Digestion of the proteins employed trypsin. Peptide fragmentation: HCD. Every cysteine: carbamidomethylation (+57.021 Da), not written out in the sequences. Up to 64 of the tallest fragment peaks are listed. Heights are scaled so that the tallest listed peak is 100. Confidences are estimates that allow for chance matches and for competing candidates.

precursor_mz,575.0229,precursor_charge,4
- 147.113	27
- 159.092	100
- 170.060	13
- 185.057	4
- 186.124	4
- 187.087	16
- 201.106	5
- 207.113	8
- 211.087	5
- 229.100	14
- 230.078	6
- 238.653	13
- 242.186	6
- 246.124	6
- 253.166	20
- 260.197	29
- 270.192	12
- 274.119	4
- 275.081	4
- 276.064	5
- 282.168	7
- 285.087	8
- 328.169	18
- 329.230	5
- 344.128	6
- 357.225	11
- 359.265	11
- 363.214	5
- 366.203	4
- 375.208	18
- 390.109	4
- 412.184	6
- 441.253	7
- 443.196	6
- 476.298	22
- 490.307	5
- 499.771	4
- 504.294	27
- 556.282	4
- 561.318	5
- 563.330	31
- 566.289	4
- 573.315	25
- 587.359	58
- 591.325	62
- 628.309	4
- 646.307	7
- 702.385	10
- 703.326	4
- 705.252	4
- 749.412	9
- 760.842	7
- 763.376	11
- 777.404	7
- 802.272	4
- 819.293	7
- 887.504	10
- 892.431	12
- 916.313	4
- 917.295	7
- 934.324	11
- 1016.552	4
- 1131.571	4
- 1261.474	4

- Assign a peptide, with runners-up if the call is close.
  LRSFSWDNCDEGKDPMVLK, probability 0.99

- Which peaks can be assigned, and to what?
  W immonium 159.092, b5 591.325, y5 587.359, a5 563.330, y2 260.197, b4 504.294, y1 147.113, b5-H2O 573.315, a4 476.298, b2-NH3 253.166, int(PMV) 328.169, int(PM) 229.100, b2 270.192, b7 892.431, y3 359.265, b3 357.225, y6 702.385, y8 887.504, a6 749.412, int(PMVL) 441.253, y11^2 646.307, y13^2 760.842, b6 777.404, int(DPM) 344.128, int(DPMV) 443.196, y2-H2O 242.186, int(SW-CO) 246.124, int(DN) 230.078, int(PM-CO) 201.106, int(CD) 276.064, a3 329.230, y4 490.307, int(SW) 274.119, int(DNC) 390.109, y10 1131.571, y9-H2O^2 499.771, y12^2 703.326, int(NC) 275.081, y9 1016.552, int(GK) 186.124, y10^2 566.289

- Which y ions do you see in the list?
  y1, y2, y3, y4, y5, y6, y8, y9, y10, y11, y12 and y13.

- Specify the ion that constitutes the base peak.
  The signal at m/z 159.092 is annotated W immonium: the immonium ion of tryptophan.

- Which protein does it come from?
  GM2 activator protein (GM2A, Q3S4D6), residues 31 to 49.